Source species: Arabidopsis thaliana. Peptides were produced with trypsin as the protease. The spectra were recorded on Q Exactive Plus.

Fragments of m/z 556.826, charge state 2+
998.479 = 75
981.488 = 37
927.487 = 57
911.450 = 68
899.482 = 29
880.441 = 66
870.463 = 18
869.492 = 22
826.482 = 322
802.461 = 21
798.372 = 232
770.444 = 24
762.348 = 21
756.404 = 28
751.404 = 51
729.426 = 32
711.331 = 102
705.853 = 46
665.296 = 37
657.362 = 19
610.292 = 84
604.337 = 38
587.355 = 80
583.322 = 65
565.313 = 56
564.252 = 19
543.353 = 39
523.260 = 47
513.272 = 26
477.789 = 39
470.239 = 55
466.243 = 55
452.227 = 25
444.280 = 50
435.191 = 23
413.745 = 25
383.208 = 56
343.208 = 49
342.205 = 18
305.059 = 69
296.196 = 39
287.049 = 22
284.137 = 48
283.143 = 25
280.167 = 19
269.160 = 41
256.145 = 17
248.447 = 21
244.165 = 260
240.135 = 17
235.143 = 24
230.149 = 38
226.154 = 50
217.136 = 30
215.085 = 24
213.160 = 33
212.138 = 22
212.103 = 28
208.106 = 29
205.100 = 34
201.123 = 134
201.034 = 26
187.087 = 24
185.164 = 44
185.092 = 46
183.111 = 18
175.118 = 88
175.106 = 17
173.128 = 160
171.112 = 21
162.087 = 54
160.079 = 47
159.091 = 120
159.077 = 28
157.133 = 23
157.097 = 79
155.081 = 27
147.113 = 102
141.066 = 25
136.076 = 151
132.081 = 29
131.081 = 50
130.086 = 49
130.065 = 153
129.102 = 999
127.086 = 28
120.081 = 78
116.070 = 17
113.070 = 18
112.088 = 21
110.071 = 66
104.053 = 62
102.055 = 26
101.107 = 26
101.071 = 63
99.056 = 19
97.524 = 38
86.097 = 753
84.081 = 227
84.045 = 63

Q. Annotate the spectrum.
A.
- imm. K-NH3, 84.08
- imm. L/I, 86.10
- imm. K, 101.11
- y1-H2O, 129.10
- y1-NH3, 130.09
- a2, 131.08
- b2-H2O, 141.07
- y1, 147.11
- b2, 159.08
- imm. W, 159.09
- y2-H2O, 226.15
- y2, 244.17
- b3-H2O, 269.16
- PWV internal, 383.21
- y7^2, 413.75
- y4, 444.28
- PWVS internal, 470.24
- y8^2, 477.79
- y5, 543.35
- PWVSL internal, 583.32
- y6, 729.43
- b7, 756.40
- y7, 826.48
- b8, 869.49

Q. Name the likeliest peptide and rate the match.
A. GTKPWVSLPK 0.99
Likely co-fragmented peptide: ISISTSGGSFR (2+), giving y1 175.12, b2 201.12, y4 466.24, y5 523.26, y6 610.29, y8 798.37